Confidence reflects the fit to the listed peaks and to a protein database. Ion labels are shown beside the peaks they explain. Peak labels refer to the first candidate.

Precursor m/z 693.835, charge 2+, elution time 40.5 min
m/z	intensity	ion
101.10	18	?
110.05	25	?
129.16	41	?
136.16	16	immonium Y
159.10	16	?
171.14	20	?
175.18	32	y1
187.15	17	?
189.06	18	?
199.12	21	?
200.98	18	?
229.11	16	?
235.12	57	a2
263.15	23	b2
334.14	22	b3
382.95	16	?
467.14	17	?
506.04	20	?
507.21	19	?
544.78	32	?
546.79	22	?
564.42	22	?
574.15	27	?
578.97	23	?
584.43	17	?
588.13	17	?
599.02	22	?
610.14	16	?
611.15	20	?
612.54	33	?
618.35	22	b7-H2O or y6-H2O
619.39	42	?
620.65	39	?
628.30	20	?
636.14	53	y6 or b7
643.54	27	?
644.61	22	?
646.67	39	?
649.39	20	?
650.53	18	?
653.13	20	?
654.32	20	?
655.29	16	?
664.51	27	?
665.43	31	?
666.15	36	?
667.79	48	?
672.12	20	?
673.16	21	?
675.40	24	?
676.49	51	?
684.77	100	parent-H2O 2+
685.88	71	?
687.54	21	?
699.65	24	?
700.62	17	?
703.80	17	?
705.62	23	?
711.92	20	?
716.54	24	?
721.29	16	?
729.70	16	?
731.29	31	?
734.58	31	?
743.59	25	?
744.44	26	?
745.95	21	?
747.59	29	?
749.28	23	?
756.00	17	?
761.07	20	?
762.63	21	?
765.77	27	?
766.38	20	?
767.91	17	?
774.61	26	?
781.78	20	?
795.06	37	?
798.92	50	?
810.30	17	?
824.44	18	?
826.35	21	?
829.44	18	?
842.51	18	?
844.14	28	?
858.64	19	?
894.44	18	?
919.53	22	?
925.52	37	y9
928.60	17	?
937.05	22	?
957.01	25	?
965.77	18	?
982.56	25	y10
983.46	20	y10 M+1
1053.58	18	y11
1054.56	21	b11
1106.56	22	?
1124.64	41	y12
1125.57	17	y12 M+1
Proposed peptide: VYAAGSSDFGVTGR
Estimated confidence: 99%
PTMs: none
Molecular formula: C60H91N17O21
Backbone bonds with an ion: 6 of 13
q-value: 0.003
From protein: Regulator of chromosome condensation (RCC1) repeat-containing protein (TGME49_236250, S8EWB5)
Location: 587-600
Species: Toxoplasma gondii
Neutral mass: 1385.655 Da

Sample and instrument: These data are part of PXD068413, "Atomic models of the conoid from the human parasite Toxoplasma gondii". Species of origin: Toxoplasma gondii. Protein cleavage by trypsin. What were the spectra measured on? Orbitrap Eclipse. MS2 resolution: low (0.5 m/z tolerance).